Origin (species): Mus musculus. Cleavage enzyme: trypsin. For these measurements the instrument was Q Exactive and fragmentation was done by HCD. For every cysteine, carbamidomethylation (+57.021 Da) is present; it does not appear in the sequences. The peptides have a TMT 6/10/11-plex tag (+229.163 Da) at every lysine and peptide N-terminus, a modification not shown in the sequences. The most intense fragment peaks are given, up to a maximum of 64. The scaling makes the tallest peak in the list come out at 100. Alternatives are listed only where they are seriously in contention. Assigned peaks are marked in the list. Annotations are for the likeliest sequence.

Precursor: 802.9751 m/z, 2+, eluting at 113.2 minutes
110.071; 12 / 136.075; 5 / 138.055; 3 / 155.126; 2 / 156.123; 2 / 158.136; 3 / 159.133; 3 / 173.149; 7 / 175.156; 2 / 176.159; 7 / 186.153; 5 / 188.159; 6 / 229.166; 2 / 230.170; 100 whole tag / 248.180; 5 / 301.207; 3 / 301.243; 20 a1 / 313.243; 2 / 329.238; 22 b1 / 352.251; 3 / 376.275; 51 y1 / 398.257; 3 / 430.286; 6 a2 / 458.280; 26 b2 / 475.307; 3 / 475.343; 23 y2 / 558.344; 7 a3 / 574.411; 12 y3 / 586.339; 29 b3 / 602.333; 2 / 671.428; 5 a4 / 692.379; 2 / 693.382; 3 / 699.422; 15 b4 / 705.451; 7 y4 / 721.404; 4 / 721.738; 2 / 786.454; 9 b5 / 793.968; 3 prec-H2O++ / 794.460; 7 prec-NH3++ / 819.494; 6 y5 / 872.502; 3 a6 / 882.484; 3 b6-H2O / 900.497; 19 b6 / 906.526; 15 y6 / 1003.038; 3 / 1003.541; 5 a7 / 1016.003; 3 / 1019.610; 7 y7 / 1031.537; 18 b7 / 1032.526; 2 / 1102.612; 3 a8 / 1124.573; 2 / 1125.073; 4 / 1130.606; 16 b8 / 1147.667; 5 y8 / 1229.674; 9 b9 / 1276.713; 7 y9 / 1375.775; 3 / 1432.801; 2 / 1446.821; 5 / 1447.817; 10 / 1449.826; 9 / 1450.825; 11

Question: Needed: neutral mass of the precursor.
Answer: That works out to 1603.936 Da: (m/z − 1.00728) × 2.

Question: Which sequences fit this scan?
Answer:
- VEQLSNMVVK (99%)

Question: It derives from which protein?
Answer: Transforming growth factor beta-3 proprotein (Tgfb3, P17125), residues 396 to 405.

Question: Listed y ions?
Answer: y1, y2, y3, y4, y5, y6, y7, y8 and y9.